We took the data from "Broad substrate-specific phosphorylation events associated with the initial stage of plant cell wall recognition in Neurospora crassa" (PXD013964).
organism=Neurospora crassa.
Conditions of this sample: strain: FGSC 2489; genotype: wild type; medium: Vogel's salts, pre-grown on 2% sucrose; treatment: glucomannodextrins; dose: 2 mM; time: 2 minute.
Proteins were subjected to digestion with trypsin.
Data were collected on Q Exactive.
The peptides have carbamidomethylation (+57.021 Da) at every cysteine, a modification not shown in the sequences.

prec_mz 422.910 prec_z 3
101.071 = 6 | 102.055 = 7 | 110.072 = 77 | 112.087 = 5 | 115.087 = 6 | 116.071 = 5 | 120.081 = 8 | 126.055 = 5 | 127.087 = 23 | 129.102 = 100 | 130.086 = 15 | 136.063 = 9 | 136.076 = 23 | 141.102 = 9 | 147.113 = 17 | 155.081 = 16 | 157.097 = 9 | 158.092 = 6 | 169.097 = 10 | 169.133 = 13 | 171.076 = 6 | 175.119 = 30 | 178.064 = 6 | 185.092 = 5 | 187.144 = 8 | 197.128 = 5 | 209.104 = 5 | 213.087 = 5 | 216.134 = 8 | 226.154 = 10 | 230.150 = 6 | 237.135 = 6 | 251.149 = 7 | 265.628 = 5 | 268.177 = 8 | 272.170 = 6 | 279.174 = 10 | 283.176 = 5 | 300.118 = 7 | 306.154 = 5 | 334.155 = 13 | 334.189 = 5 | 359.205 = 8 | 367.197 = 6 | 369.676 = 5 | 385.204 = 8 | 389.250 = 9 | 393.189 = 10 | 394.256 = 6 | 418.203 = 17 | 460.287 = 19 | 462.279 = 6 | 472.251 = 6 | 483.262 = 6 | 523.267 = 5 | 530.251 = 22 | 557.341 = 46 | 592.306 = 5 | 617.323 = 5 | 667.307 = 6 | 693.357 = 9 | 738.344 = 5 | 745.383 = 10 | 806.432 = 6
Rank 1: GPKPDSKPALTR 0.99
Mods: none
Chemical formula: C55H95N17O17
Matched intensity: 24%
Bonds covered: 6 of 11
Order not shown by the fragments: G1-P2, P4-K7, L10-T11
Peak assignments:
557.341  y5
175.119  y1
127.087  a2
460.287  y4
155.081  b2
279.174  y5^2+
389.250  y3
693.357  b7-17
300.118  int. PDS
158.092  y1-17
283.176  b3
112.087  imm(R-17)